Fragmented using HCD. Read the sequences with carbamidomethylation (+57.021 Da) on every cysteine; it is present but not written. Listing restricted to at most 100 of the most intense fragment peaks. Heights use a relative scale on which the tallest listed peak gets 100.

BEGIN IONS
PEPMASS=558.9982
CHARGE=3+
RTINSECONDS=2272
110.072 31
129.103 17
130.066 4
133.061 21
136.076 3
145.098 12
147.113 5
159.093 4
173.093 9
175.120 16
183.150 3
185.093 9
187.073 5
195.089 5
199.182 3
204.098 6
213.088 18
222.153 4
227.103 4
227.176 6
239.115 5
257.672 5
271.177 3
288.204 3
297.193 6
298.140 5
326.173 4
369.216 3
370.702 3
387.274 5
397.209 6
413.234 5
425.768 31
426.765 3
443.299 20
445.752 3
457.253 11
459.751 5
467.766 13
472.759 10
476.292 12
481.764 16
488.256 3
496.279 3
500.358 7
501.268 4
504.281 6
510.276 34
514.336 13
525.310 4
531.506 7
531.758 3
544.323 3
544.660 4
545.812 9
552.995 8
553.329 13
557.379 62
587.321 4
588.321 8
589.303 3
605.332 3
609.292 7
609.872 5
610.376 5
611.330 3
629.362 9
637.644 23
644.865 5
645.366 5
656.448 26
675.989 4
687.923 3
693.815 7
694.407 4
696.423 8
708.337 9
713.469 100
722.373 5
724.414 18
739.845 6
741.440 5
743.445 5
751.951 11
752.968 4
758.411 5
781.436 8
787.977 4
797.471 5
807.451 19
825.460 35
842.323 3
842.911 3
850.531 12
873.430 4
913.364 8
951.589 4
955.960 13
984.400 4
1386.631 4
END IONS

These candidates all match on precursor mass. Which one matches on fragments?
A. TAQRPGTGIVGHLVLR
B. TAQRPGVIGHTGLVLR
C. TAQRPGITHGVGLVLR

The answer is C.

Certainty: 99%
Fragment ions: [(175.120, "y1"), (288.204, "y2"), (387.274, "y3"), (500.358, "y4"), (557.379, "y5"), (656.448, "y6"), (713.469, "y7"), (850.531, "y8"), (425.768, "y8++"), (476.292, "y9++"), (609.872, "y12++"), (687.923, "y13++"), (751.951, "y14++"), (173.093, "b2"), (457.253, "b4"), (611.330, "b6"), (724.414, "b7"), (825.460, "b8"), (413.234, "b8++"), (481.764, "b9++"), (510.276, "b10++"), (588.321, "b12++"), (644.865, "b13++"), (271.177, "y2-NH3"), (743.445, "y14-NH3++"), (807.451, "b8-H2O"), (472.759, "b9-H2O++"), (501.268, "b10-H2O++"), (145.098, "a2"), (696.423, "a7"), (797.471, "a8"), (552.995, "precursor-H2O+++"), (553.329, "precursor-NH3+++"), (195.089, "HG internal"), (239.115, "TH internal"), (369.216, "PGIT internal"), (110.072, "Imm-H"), (610.376, "y12++ M+1"), (645.366, "b13++ M+1")]